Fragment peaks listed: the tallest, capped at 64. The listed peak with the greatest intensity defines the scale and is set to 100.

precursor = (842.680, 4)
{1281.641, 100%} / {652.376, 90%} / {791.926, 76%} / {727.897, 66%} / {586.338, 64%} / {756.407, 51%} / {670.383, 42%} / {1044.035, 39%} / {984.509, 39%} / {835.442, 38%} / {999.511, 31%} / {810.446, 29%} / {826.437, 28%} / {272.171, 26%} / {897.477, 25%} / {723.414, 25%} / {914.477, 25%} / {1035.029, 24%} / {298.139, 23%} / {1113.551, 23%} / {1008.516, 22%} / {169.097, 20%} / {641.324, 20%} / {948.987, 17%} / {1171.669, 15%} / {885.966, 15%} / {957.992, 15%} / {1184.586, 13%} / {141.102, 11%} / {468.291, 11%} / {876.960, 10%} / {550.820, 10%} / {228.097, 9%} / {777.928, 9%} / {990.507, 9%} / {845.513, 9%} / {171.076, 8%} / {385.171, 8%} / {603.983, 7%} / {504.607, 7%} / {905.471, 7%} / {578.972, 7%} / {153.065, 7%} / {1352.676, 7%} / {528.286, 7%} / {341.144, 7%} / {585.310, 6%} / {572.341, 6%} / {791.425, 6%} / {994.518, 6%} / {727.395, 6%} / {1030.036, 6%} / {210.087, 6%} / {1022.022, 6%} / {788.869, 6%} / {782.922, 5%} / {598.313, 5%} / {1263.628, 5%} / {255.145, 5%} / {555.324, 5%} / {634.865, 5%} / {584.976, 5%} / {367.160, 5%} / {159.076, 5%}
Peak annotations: 272.171: y2, 468.291: y4, 555.324: y5, 652.376: y6, 723.414: y7, 810.446: y8, 897.477: y9, 984.509: y10, 1113.551: y11, 1184.586: y12, 1281.641: y13, 641.324: y13²⁺, 1352.676: y14, 845.513: b3, 550.820: b6²⁺, 1171.669: b7, 586.338: b7²⁺, 634.865: b8²⁺, 670.383: b9²⁺, 727.897: b10²⁺, 756.407: b11²⁺, 791.926: b12²⁺, 835.442: b13²⁺, 885.966: b14²⁺, 914.477: b15²⁺, 957.992: b16²⁺, 1008.516: b17²⁺, 1044.035: b18²⁺, 255.145: y2-NH3, 1263.628: y13-H2O, 782.922: b12-H2O²⁺, 826.437: b13-H2O²⁺, 876.960: b14-H2O²⁺, 905.471: b15-H2O²⁺, 948.987: b16-H2O²⁺, 999.511: b17-H2O²⁺, 1035.029: b18-H2O²⁺, 141.102: internal PA-CO, 159.076: internal AS, 169.097: internal PA, 298.139: internal PAE, 341.144: internal PAN[+0.9840]G, 385.171: internal PAES
Peptide matches:
* [+229.1629]-EEK[+229.1629]PASAPAN[+0.9840]GASTGSTAPAESSSAPSPVPR [very high, 98%]
Modifications: a TMT 6/10/11-plex tag on the N-terminus, a TMT 6/10/11-plex tag on K3 and deamidation on N10; Calculated mass: 3366.6945 Da; Intensity explained: 89%; Bonds covered: 24 of 30; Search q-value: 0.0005; Source protein: DUF2433 domain-containing protein (CTHT_0043510, G0S8V0); Position in protein: 603-633; Taxon: Chaetomium thermophilum; Precursor neutral mass: 3366.691 Da; Stretches of unproven order: E1-K3, P4-S6, P28-V29, P30-R31

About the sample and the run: The specimen is from Thermochaetoides thermophila. Sample details: strain: CGMCC 3.17990; material: mycelium; medium: CCM medium; time: 3 days growth; temperature: 30, 50 and 55 °C mixed in one TMT set; fraction: 6. Digestion of the proteins employed trypsin. Acquisition: HCD on Q Exactive Plus.